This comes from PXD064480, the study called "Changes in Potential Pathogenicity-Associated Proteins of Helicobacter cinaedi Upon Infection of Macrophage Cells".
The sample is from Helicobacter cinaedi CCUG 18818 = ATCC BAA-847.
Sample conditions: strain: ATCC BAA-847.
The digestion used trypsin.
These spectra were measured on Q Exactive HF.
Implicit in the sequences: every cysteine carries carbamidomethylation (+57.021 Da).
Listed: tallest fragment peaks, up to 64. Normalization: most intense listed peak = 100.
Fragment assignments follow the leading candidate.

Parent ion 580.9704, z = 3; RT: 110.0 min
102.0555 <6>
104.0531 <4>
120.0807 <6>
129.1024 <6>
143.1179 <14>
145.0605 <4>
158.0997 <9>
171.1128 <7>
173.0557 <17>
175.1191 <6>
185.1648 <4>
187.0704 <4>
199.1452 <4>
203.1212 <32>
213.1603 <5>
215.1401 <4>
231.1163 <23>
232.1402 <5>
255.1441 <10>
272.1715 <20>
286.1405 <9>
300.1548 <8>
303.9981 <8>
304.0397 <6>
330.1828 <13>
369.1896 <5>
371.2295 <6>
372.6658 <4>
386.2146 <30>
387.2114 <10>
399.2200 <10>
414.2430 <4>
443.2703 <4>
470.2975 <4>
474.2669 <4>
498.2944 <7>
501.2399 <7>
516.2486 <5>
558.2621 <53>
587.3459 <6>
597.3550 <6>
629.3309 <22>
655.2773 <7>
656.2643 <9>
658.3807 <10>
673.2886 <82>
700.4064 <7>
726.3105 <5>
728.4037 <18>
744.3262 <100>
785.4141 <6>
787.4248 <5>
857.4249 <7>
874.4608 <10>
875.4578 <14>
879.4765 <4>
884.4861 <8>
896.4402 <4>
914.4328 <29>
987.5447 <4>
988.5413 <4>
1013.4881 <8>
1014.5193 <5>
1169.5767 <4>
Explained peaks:
* 175.1191 = y1 +R
* 272.1715 = y2 +P
* 386.2146 = y3 +N
* 501.2399 = y4 +D
* 558.2621 = y5 +G
* 673.2886 = y6 +N[Deamidated]
* 744.3262 = y7 +A
* 372.6658 = y7(2+)
* 914.4328 = y9 +GI
* 1013.4881 = y10 +V
* 1169.5767 = y12 +GV
* 231.1163 = b2 +MV
* 330.1828 = b3 +V
* 443.2703 = b4 +L
* 629.3309 = b6 +EG
* 728.4037 = b7 +V
* 884.4861 = b9 +VG
* 255.1441 = y2-17
* 369.1896 = y3-17
* 655.2773 = y6-18
* 656.2643 = y6-17
* 726.3105 = y7-18
* 203.1212 = a2
* 700.4064 = a7
* 143.1179 = GI-28 internal
* 145.0605 = N[Deamidated]G-28 internal
* 171.1128 = GI internal
* 173.0557 = N[Deamidated]G internal
* 185.1648 = VL-28 internal
* 187.0704 = EG internal
* 199.1452 = VV internal
* 213.1603 = VL internal
* 286.1405 = EGV internal
* 300.1548 = LEG internal
* 399.2200 = VLEG internal
* 102.0555 = immonium E
* 104.0531 = immonium M
Best candidate: MVVLEGVVGIAN[Deamidated]GDNPR
Match confidence: confident
Not ruled out: none found
Calculated mass: 1739.8876 Da
Precursor mass error: +1.0 ppm
Share of listed intensity explained: 78%
Cleavages seen: 15 of 16
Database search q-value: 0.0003
Observed mass: 1739.889 Da